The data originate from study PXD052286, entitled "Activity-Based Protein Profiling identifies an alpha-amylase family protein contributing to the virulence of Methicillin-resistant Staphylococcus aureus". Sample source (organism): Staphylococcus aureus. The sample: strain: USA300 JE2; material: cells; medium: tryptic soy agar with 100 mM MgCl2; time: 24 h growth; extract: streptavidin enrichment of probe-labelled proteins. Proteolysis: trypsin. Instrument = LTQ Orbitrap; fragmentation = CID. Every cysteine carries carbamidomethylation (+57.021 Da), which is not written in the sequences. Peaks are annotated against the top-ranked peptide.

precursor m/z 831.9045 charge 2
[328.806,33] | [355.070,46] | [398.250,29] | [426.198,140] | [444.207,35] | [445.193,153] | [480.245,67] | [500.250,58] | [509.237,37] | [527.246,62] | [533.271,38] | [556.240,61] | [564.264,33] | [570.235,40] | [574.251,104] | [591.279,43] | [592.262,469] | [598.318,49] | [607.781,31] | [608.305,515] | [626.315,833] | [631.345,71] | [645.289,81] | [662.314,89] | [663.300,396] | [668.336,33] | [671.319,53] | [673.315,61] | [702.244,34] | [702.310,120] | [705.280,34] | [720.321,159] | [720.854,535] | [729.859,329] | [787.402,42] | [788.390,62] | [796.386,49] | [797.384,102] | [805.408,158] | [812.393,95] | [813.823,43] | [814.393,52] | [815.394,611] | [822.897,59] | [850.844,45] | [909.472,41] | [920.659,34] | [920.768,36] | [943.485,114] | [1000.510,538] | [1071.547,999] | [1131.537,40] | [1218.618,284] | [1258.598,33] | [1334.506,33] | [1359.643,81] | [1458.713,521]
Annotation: y4 = 533.27, y5 = 662.31, y8 = 943.49, y9 = 1000.51, y10 = 1071.55, y11 = 1218.62, b4 = 445.19, b5 = 592.26, b6 = 663.30, b7 = 720.32, b12 = 1258.60, b13 = 1359.64, b14 = 1458.71, y7-H2O = 812.39, b5-H2O = 574.25, b6-H2O = 645.29, b7-H2O = 702.31, b8-H2O = 815.39, a5 = 564.26, precursor-H2O++ = 822.90, internal PAEQ = 426.20, internal PAEQT = 527.25, internal PAEQTV = 626.32
Peptide call: SDELFAGLPAEQTVW
How sure: 99%
Modified residues: none
Molecular formula: C76H111N17O25
Monoisotopic mass: 1661.7937 Da
Precursor error: +0.4 ppm
Explained intensity: 67%
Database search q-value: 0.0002
Source protein: GMP synthase [glutamine-hydrolyzing] (guaA, P64296)
Location: 117-131
Specificity: one end was not made by the enzyme
Order taken from the database: S1-L4, L8-A10